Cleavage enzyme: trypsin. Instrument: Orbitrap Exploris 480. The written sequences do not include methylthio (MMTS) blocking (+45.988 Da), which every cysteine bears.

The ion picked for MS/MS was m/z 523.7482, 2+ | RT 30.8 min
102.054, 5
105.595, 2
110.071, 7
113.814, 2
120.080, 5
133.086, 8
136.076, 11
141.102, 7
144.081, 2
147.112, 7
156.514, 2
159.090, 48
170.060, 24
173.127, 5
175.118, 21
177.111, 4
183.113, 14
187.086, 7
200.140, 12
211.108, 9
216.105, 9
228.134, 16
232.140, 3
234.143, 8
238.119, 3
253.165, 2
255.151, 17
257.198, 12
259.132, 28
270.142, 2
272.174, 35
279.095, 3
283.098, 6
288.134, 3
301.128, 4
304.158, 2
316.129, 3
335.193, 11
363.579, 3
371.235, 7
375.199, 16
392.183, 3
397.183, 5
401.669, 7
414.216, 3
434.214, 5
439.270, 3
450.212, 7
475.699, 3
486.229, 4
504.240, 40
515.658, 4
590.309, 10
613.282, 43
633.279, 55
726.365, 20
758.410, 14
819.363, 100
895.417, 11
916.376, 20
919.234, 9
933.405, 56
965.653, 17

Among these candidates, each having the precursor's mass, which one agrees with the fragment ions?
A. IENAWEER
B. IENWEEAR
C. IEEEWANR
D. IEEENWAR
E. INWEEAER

E
Count of matched b and y ions: 3 for A, 4 for B, 2 for C, 2 for D and 9 for E.

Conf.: very strong
Fragment assignments: y(6)+ = 819.363, y(7)+ = 933.405, y(5)+ = 633.279, immonium W = 159.090, y(4)+ = 504.240, y(1)+ = 175.118, y(7)-NH3+ = 916.376, b(2)+ = 228.134, y(3)+ = 375.199, a(2)+ = 200.140, b(2)-NH3+ = 211.108, y(6)-NH3++ = 401.669, immonium E = 102.054, b(3)-NH3+ = 397.183, y(4)-H2O+ = 486.229, int. NW = 301.128, int. WE-CO = 288.134, int. WE = 316.129, b(3)+ = 414.216, y(2)+ = 304.158